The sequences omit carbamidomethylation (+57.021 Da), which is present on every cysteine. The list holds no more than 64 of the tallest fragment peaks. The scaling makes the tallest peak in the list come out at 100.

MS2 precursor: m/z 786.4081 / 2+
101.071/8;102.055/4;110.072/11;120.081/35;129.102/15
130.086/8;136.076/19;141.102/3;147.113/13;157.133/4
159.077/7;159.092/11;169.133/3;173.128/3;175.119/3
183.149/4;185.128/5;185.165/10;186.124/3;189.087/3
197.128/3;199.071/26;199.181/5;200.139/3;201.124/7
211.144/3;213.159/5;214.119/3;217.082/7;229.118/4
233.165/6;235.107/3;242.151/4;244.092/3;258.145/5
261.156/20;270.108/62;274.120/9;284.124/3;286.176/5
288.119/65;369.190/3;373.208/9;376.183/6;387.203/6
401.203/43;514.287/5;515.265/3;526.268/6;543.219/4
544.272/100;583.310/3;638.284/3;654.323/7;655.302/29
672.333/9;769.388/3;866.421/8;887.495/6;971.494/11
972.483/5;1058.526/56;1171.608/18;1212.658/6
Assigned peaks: {"y1+": 147.113, "y3+": 261.156, "y4+": 376.183, "y6+": 544.272, "y7+": 672.333, "y9+": 971.494, "y10+": 1058.526, "y11+": 1171.608, "b2+": 217.082, "b3+": 288.119, "b4+": 401.203, "b5+": 514.287, "y1-H2O+": 129.102, "y1-NH3+": 130.086, "y2-H2O+": 186.124, "y6-H2O+": 526.268, "y7-H2O+": 654.323, "y7-NH3+": 655.302, "b2-H2O+": 199.071, "b3-H2O+": 270.108, "b6-H2O+": 583.310, "b7-H2O+": 769.388, "a2+": 189.087, "a4+": 373.208, "AL-CO internal": 157.133, "IS-CO internal": 173.128, "AL internal": 185.128, "IS internal": 201.124, "LQ internal": 242.151, "ADG internal": 244.092, "SW internal": 274.120, "PAD internal": 284.124, "TAL internal": 286.176, "ISW-H2O internal": 369.190, "ISW internal": 387.203, "SWLQ internal": 515.265, "imm(Q)": 101.071, "imm(W)": 159.092}
Best candidate: DTALISWLQPADGGK (99%)
Modified residues: none
Molecular formula: C70H110N18O23
Mass error: +1.6 ppm
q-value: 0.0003
Source protein: Titin isoform X1 (ttn.2, A0AC58GHF7)
Residues: 15723-15737
Organism: Danio rerio
Residues whose order the peaks leave open: D1-T2, W7-L8, P10-A11

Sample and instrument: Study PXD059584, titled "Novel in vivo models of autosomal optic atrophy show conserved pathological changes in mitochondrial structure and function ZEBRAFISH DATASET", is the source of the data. Sample source (organism): Danio rerio. Recorded for this sample: material: larval heads. Digestion protease: trypsin. Data were collected on Q Exactive. Fragment peaks have been charge-reduced to 1+ wherever their charge could be determined.